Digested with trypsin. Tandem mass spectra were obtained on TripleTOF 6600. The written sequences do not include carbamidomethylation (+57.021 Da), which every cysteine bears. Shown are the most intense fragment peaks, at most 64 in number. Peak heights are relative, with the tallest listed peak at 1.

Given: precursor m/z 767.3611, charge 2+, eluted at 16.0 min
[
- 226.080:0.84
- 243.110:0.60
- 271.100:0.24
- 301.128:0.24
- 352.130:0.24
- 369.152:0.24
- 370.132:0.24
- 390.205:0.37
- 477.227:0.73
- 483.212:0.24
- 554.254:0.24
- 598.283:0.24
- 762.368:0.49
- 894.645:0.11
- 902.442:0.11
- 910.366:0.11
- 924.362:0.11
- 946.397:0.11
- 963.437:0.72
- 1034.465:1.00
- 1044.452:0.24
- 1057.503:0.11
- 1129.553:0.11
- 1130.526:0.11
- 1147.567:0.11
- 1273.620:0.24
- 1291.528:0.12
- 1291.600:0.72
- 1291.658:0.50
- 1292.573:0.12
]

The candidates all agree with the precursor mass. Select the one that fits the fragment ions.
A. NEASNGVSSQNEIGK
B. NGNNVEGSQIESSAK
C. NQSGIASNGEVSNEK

NQSGIASNGEVSNEK, labeled C.

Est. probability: 0.99
Explained peaks:
* 226.080 = b2-NH3
* 243.110 = b2
* 369.152 = b4-H2O
* 370.132 = b4-NH3
* 390.205 = y3
* 477.227 = y4
* 483.212 = b5-NH3
* 554.254 = b6-NH3
* 762.368 = y7
* 946.397 = y9-NH3
* 963.437 = y9
* 1034.465 = y10
* 1057.503 = b11
* 1129.553 = y11-H2O
* 1130.526 = y11-NH3
* 1147.567 = y11
* 1273.620 = y13-H2O
* 1291.600 = y13